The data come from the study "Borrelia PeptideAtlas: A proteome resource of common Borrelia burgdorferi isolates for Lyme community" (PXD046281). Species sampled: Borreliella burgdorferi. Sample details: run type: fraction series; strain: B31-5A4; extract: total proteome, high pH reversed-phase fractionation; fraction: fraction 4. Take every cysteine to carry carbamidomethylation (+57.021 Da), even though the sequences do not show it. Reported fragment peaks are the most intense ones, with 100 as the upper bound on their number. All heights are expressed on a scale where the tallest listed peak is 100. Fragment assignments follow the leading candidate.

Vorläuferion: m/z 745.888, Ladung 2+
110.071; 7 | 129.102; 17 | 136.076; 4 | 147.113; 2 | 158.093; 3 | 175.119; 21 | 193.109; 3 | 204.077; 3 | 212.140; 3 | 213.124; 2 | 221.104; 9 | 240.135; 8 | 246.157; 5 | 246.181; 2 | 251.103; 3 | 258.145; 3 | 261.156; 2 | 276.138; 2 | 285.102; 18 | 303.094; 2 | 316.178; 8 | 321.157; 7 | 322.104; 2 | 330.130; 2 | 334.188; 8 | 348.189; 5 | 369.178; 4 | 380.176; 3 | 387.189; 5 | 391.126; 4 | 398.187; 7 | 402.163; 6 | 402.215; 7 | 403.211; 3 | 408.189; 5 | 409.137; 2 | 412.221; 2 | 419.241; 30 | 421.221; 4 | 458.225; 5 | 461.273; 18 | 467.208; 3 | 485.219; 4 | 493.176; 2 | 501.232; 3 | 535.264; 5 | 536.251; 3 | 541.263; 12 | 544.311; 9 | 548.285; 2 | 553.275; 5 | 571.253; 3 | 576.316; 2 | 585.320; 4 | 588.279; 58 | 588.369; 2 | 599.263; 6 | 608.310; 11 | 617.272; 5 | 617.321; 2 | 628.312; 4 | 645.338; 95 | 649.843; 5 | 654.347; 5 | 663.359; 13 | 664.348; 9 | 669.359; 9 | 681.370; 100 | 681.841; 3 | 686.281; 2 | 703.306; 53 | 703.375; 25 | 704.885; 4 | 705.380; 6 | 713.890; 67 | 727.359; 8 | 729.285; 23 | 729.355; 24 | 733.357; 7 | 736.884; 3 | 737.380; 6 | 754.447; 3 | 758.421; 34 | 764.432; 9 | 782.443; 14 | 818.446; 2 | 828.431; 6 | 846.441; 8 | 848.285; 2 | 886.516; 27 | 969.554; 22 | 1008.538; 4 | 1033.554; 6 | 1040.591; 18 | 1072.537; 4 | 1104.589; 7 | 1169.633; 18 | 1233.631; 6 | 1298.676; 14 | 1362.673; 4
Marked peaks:
645.34,y5
713.89,precursor-CH4SO 2+
758.42,y6
419.24,y3
886.52,y7
969.55,y8-CH4SO
175.12,y1
1040.59,y9-CH4SO
1169.63,y10-CH4SO
782.44,b7-CH4SO
1298.68,y11-CH4SO
541.26,b5-CH4SO
608.31,y10-H2O 2+
669.36,b6-CH4SO
240.14,b2-H2O
846.44,b7
1104.59,y9
733.36,b6
402.22,y3-NH3
1233.63,y10
1033.55,y8
737.38,precursor-NH3 2+
828.43,b7-H2O
387.19,b3
649.84,y11-CH4SO 2+
458.23,b4
1362.67,y11
1072.54,b9
1008.54,b9-CH4SO
628.31,y5-NH3
585.32,y10-CH4SO 2+
369.18,b3-H2O
681.84,y11 2+
258.15,b2
736.88,precursor-H2O 2+
158.09,y1-NH3
403.21,y3-NH3 13C
548.29,y4
617.32,y10 2+
818.45,a7
330.13,int(EEA)
Candidates, best first:
* KEEAM(+15.99)KIPEPFR - firm
Modifications: oxidation on M5 | Formula: C66H107N17O20S | Matched intensity: 48% | Bond coverage: 10 of 11 | Residues the ladder does not order: P10-F11